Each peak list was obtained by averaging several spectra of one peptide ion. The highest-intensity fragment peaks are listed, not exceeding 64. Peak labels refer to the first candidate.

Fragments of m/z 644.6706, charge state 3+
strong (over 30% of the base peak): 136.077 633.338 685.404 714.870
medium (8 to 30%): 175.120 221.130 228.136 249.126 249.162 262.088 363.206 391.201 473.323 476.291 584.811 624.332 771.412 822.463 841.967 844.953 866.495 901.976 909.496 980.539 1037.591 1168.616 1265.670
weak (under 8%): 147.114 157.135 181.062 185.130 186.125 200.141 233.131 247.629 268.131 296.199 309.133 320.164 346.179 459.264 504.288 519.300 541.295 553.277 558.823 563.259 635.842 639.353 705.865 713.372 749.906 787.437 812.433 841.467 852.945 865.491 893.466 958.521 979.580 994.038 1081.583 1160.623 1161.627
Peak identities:
175.12	y1 +R
473.32	y4 +GKL
685.40	y6 +PD
822.46	y7 +H
909.50	y8 +S
980.54	y9 +A
1081.58	y10 +T
541.30	y10++
1168.62	y11 +S
584.81	y11++
1265.67	y12 +P
633.34	y12++
714.87	y13++ +Y
771.41	y14++ +L
852.95	y15++ +Y
228.14	b3 +GGI
391.20	b4 +Y
504.29	b5 +L
624.33	y12-H2O++
705.87	y13-H2O++
200.14	a3
363.21	a4
476.29	a5
186.13	int. GK
136.08	immonium Y
Possible sequences: {"GGIYLYPSTASHPDGKLR": 0.99}
Matched intensity: 61% | Backbone bonds with an ion: 12 of 17 | Protein: Fructose-1,6-bisphosphatase class 1 (fbp, P0A993)

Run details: The sample originates from Escherichia coli. For these spectra the fragmentation method was HCD.